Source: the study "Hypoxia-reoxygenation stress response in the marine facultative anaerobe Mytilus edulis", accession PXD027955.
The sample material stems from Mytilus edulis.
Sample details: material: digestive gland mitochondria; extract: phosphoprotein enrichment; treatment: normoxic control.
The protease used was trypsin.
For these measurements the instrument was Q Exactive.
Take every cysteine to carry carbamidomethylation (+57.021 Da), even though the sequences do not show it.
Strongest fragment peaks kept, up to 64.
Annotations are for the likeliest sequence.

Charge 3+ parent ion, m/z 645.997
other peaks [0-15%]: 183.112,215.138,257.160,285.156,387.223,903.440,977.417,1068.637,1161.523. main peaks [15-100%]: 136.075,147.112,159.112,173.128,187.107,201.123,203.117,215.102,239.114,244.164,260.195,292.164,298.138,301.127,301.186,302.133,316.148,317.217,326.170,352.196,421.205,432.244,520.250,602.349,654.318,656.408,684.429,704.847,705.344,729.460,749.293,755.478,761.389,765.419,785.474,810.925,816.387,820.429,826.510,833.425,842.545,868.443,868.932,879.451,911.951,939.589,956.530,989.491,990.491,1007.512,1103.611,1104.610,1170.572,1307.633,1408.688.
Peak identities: 147.112 = y1, 260.195 = y2, 317.217 = y3, 159.112 = y3 2+, 432.244 = y4, 602.349 = y6, 765.419 = y7, 879.451 = y8, 1007.512 = y9, 1170.572 = y10, 1307.633 = y11, 654.318 = y11 2+, 1408.688 = y12, 704.847 = y12 2+, 761.389 = y13 2+, 810.925 = y14 2+, 868.443 = y15 2+, 911.951 = y16 2+, 201.123 = b2, 316.148 = b3, 990.491 = y9-NH3, 903.440 = y16-NH3 2+, 183.112 = b2-H2O, 298.138 = b3-H2O, 173.128 = a2, 187.107 = internal DV-CO, 215.102 = internal DV, 215.138 = internal LT, 239.114 = internal TH, 301.127 = internal HY, 302.133 = internal SDV, 352.196 = internal LTH, 136.075 = immonium Y, 705.344 = y12 2+ isotope
Best hit: LSDVLTHYQNYGLN(deam)GLK [very strong, 99%]
Modified residues: deamidation on N14; Calculated mass: 1934.9738 Da; Bonds covered: 15 of 16; Observed mass: 1934.969 Da